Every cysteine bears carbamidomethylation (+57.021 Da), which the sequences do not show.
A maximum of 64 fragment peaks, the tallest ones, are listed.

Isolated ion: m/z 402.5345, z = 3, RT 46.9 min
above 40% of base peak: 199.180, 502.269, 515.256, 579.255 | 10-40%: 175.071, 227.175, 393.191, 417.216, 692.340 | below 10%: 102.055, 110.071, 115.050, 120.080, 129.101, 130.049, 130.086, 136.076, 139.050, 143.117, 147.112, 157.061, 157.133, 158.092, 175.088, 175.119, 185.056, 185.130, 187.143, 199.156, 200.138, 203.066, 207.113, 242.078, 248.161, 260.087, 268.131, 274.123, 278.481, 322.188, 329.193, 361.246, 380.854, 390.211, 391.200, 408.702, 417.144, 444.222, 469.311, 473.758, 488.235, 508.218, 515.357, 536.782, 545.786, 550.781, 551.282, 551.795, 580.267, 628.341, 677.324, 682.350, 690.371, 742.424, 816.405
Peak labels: {"y1": 175.119, "y2": 322.188, "y4": 580.267, "y6++": 417.216, "y7++": 473.758, "y8++": 502.269, "y9++": 545.786, "b2": 203.066, "b3": 260.087, "y1-NH3": 158.092, "y6-NH3": 816.405, "y6-NH3++": 408.702, "y9-H2O++": 536.782, "b2-H2O": 185.056, "b3-H2O": 242.078, "a2": 175.071, "E immonium": 102.055, "F immonium": 120.080}
Top hit: DSGLPREEFR [very high]
PTMs: none
Molecular formula: C51H80N16O18
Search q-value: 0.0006
Order not fixed by the main ion series: P5-R6
Probable co-eluting peptide: LIADAM[Oxidation]R (2+), giving b2 227.175, y3 393.191, y4 508.218, y5 579.255, y6 692.340

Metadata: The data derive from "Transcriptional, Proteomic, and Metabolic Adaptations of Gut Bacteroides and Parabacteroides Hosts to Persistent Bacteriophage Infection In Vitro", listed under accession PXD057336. The digest was prepared with trypsin. Acquisition details: instrument Orbitrap Exploris 480, fragmentation HCD.